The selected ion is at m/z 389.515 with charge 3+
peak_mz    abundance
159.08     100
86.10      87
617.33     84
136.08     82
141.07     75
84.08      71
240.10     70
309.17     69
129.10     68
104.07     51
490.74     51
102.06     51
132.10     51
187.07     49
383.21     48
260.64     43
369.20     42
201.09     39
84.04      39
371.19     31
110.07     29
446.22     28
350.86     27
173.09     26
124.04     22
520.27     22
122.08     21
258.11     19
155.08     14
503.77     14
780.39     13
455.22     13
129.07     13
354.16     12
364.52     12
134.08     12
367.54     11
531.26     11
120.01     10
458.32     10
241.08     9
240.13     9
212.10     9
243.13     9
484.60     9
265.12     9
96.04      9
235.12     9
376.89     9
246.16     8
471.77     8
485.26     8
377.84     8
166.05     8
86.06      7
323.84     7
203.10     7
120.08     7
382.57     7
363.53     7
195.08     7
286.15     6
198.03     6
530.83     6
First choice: GEAEYPHHRA
Confidence: confident
Lower-ranked matches: -
Explained intensity: 52% | Bond coverage: 7 of 9 | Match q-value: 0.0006 | Protein: Protein Jade-3 (JADE3, Q92613) | Residues: 373-382 | Protein's organism: Homo sapiens | Observed mass: 1165.523 Da
Fragment annotation: 159.08: a2; 617.33: y5; 136.08: Imm-Y; 240.10: b3-H2O; 309.17: y5(2+); 490.74: y8(2+); 102.06: Imm-E; 187.07: b2; 383.21: y3; 260.64: y4(2+); 201.09: int. EA; 84.04: Imm-E-H2O; 110.07: Imm-H; 446.22: y7-H2O(2+); 173.09: int. EA-CO; 520.27: y4; 258.11: b3; 780.39: y6; 455.22: y7(2+); 235.12: int. PH; 246.16: y2

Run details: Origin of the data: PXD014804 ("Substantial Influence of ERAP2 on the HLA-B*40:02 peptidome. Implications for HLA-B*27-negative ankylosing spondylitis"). Origin (species): Homo sapiens. The sample: strain: HMy2.C1R transfected with HLA-B*40:02; material: B lymphoblastoid cells; extract: HLA class I-bound peptides (W6/32 immunoaffinity, acid elution). Peptides analyzed as is, no protease digest. MS/MS on Q Exactive, fragmentation by HCD.